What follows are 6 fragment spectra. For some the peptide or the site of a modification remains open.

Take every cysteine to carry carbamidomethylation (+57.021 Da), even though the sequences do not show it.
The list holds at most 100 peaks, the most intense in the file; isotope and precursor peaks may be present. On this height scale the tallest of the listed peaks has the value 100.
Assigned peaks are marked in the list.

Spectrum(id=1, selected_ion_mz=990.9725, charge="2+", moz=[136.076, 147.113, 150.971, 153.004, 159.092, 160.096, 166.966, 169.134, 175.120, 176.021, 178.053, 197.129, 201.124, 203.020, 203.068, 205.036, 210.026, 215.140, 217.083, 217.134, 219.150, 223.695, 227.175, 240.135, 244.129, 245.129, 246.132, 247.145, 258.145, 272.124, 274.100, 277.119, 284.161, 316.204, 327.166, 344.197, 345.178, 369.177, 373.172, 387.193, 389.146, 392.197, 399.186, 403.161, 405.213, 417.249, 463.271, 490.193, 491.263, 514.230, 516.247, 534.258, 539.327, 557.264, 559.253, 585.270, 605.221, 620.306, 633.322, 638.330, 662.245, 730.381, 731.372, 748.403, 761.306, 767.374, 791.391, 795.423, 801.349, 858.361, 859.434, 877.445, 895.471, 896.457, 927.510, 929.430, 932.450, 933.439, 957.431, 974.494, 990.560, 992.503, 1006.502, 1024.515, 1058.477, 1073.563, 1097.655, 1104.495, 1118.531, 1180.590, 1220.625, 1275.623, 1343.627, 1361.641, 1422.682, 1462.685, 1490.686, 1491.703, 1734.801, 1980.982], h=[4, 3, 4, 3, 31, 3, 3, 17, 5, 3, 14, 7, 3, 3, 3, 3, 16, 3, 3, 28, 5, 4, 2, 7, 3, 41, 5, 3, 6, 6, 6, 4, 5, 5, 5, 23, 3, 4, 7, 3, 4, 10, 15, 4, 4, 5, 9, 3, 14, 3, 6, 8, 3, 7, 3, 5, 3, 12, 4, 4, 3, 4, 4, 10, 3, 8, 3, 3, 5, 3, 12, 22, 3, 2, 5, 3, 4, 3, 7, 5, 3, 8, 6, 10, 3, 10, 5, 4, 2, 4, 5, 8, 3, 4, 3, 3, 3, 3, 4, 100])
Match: no confident match

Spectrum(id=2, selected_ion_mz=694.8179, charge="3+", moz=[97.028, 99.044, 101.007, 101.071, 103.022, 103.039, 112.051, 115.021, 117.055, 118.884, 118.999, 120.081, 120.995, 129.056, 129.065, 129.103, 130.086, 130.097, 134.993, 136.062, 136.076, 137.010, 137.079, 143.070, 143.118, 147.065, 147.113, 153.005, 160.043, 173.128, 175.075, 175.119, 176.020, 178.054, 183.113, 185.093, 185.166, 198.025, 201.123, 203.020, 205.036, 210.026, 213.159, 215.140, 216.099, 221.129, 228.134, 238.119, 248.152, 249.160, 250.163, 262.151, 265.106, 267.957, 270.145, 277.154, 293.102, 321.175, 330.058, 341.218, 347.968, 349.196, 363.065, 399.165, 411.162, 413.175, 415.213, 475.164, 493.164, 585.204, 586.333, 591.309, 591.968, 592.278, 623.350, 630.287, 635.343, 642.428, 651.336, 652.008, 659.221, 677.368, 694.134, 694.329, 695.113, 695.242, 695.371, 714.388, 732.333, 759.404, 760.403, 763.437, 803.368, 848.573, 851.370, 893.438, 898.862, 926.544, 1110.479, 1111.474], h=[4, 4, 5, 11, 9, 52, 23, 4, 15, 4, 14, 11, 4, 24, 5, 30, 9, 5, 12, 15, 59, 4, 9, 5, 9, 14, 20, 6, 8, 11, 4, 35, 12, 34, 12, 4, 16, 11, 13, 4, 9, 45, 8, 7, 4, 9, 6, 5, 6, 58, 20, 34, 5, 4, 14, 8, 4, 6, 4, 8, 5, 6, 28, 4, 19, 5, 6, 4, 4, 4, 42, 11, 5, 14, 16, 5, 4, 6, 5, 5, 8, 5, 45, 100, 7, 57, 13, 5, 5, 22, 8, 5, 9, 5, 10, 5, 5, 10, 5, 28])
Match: none found

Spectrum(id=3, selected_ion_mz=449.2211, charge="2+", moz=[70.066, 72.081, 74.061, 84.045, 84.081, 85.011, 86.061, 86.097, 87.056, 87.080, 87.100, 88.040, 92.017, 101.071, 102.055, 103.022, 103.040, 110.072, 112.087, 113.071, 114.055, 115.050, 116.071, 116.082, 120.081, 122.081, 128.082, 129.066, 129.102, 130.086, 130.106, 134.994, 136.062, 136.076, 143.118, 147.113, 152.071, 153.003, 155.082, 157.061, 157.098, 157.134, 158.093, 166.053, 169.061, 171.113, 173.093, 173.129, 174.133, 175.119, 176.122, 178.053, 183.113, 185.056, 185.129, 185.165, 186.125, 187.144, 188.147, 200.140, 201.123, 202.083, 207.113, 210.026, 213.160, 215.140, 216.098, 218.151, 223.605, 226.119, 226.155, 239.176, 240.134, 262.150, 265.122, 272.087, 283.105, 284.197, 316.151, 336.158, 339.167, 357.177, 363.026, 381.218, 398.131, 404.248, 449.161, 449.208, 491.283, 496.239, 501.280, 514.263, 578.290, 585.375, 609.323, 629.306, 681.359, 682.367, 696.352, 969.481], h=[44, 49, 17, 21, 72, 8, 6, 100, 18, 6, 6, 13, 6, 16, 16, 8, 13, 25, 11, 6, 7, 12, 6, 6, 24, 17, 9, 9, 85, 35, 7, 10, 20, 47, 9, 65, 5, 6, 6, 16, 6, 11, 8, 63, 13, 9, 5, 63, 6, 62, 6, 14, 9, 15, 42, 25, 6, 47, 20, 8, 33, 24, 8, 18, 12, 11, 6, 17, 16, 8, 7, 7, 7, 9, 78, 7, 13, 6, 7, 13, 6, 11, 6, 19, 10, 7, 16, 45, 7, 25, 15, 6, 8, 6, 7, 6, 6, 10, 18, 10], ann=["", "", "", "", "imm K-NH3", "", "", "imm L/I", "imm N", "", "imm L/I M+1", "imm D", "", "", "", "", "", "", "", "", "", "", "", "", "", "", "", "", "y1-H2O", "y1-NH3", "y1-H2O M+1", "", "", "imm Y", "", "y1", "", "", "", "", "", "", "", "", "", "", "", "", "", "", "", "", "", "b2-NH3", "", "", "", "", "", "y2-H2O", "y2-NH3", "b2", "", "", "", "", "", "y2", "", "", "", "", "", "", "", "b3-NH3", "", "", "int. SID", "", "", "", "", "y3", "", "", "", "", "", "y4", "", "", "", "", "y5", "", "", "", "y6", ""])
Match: SNSIDYAK (confidence 0.95)
Formula: C38H60N10O15
Precursor error: +4.1 ppm
Explained intensity: 34%
Protein: ARS-binding factor 1 (ABF1, P14164)

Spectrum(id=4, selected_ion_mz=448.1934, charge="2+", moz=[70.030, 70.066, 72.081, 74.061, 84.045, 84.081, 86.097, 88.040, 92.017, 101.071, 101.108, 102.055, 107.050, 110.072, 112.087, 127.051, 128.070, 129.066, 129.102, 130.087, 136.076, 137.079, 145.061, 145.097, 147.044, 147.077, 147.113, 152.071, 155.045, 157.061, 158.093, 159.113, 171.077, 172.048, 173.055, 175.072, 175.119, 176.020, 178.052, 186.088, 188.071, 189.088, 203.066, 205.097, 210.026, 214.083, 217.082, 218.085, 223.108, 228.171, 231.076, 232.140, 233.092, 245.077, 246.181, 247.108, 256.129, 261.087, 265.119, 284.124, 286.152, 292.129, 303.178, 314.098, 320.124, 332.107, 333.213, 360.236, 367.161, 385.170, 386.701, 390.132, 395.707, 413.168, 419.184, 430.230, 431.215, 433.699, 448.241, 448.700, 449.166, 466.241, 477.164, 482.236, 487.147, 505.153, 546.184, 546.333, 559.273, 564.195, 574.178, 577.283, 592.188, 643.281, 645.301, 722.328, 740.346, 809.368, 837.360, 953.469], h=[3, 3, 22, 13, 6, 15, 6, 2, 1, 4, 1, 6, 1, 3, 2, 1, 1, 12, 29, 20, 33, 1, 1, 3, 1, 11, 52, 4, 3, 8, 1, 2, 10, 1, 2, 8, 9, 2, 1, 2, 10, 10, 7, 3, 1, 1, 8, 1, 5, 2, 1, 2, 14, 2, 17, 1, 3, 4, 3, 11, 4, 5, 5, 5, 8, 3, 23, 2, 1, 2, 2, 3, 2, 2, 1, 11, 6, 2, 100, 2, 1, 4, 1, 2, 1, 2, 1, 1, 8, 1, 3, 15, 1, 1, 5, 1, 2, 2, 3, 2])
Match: no peptide assigned

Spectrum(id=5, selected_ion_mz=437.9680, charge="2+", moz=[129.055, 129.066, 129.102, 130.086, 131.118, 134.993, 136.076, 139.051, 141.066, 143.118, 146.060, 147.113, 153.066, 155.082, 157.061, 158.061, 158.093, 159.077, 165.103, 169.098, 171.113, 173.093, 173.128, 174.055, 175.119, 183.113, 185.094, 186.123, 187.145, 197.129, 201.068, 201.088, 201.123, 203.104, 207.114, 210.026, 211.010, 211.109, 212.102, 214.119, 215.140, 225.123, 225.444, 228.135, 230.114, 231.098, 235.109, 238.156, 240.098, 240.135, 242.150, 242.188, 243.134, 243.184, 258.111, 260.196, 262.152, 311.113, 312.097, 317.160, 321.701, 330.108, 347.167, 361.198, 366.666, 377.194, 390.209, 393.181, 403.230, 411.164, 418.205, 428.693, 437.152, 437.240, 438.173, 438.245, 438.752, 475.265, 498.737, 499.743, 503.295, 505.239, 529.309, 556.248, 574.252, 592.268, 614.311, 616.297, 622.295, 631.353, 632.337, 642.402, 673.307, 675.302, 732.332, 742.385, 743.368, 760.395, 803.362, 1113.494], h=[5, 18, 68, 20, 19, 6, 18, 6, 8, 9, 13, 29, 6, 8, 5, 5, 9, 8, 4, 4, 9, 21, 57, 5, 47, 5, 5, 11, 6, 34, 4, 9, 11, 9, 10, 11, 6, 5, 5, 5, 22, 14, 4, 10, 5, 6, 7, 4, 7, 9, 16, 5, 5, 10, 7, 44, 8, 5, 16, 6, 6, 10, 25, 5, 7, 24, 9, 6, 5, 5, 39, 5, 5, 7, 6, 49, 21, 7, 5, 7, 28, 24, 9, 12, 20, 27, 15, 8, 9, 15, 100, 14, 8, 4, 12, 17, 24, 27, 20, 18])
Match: unidentified

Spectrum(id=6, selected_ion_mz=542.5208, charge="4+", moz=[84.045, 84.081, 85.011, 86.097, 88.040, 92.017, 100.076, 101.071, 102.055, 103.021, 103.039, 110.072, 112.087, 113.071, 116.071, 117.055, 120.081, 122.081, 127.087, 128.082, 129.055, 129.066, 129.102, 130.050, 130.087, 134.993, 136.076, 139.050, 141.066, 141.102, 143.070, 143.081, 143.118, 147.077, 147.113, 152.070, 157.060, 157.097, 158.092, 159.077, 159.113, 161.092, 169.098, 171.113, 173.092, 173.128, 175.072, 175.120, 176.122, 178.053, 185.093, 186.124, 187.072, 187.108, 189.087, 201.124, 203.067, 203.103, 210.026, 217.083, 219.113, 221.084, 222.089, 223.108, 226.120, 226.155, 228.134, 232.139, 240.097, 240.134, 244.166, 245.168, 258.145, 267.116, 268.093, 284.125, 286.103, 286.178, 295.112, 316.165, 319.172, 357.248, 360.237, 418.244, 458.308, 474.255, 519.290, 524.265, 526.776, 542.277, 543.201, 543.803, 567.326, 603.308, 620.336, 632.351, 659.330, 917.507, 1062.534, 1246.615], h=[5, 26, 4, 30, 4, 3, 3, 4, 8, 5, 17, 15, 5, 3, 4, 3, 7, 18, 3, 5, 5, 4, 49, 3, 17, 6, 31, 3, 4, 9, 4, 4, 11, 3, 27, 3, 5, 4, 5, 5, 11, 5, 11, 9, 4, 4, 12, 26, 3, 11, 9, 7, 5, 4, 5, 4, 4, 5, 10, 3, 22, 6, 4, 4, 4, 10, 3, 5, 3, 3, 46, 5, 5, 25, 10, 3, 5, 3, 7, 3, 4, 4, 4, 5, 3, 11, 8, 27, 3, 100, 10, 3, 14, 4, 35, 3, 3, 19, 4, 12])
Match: no reliable match

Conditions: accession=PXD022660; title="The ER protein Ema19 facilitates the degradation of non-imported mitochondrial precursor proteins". The study's record names Chlamydomonas reinhardtii and Saccharomyces cerevisiae. Yeast grown in full glucose medium, glass-bead lysis, GFP-Trap pull-down, on-bead trypsin digest, C18 stage tips; 30 cm C18 column, 90 min gradient, Q Exactive HF, data-dependent top15 HCD. The protease used was trypsin. Mass spectrometer used: Q Exactive HF. Note that fragments of known charge are reported as if singly charged.